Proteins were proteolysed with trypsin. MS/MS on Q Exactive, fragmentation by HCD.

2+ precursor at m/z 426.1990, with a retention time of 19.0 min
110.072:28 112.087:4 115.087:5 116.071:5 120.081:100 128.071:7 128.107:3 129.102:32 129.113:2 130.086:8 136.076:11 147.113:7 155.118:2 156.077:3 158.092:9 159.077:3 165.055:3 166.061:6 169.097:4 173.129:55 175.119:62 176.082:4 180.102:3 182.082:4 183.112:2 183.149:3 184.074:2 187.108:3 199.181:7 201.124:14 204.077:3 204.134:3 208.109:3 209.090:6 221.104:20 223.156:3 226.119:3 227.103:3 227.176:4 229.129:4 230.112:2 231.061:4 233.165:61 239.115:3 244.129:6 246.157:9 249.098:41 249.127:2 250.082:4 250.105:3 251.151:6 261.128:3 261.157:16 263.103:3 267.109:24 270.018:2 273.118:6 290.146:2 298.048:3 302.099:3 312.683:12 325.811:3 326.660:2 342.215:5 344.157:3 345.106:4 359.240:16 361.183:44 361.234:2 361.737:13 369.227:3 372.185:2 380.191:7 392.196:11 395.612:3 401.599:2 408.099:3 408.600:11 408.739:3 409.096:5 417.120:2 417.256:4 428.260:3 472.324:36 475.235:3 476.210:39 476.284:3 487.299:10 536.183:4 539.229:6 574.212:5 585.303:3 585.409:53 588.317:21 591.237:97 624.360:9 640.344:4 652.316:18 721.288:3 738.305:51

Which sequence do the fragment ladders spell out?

For the precursor at m/z 426.1990 in charge state 2+, the neutral mass is 850.383 Da.

y ladder, read from the C-terminal end, beginning with water plus a proton (19.018):
y1 175.119: +156.101 = R
y2 290.146: +115.027 = D
y3 361.183: +71.037 = A
y4 476.210: +115.027 = D
y5 591.237: +115.027 = D
y6 738.305: +147.068 = F
Delta mass, final y ion to intact peptide (MH+): 113.09 = L/I

The spectrum matches LFDDADR, whose calculated mass is 850.382 Da. The ladders do not distinguish L from I.

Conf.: high, 99%
Peak identities: 120.081 Imm-F | 591.237 y5 | 175.119 y1 | 233.165 a2 | 738.305 y6 | 361.183 y3 | 476.210 y4 | 261.157 b2 | 158.092 y1-NH3 | 273.118 y2-NH3 | 574.212 y5-NH3 | 231.061 internal DD | 112.087 Imm-R-NH3 | 344.157 y3-NH3 | 263.103 internal FD | 302.099 internal DDA | 129.113 Imm-R | 290.146 y2